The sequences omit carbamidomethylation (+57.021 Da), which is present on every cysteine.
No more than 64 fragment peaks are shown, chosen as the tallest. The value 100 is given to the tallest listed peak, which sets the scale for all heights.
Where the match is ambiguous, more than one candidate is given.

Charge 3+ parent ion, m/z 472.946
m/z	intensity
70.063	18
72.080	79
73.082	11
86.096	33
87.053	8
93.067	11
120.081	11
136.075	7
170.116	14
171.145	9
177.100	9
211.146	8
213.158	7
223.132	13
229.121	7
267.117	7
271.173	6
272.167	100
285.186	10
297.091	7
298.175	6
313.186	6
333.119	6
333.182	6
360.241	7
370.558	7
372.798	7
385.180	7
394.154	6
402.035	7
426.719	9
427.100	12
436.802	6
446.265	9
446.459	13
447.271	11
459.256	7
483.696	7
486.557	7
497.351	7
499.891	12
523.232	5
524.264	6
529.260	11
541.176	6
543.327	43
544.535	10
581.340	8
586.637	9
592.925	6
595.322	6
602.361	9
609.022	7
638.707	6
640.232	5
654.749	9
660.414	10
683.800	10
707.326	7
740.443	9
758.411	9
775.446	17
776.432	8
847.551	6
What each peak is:
- 70.063: imm(P)
- 72.080: imm(V)
- 73.082: imm(V) iso1
- 86.096: imm(L/I)
- 136.075: imm(Y)
- 211.146: int(PL)
- 272.167: y5++
- 313.186: y6-NH3++
- 333.182: y3
- 446.265: y4
- 497.351: b4
- 543.327: y5
- 581.340: y10++
- 660.414: b5
- 758.411: b6-NH3
- 775.446: b6
Candidates, best first: {"(carb)-VLKLYDVPLSAR": "45%", "VLK(carb)LYDVPLSAR": "30%", "none of these": "25%"}

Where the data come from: Sample organism: Morus alba. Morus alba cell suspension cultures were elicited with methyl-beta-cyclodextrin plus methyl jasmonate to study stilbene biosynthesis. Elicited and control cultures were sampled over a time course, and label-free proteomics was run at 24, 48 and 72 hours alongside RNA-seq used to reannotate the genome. Recorded for this sample: material: suspension culture cells; extract: total protein, phenol extraction, tryptic digest. Protein cleavage by trypsin. Data were collected with CID fragmentation on 6550 iFunnel Q-TOF LC/MS.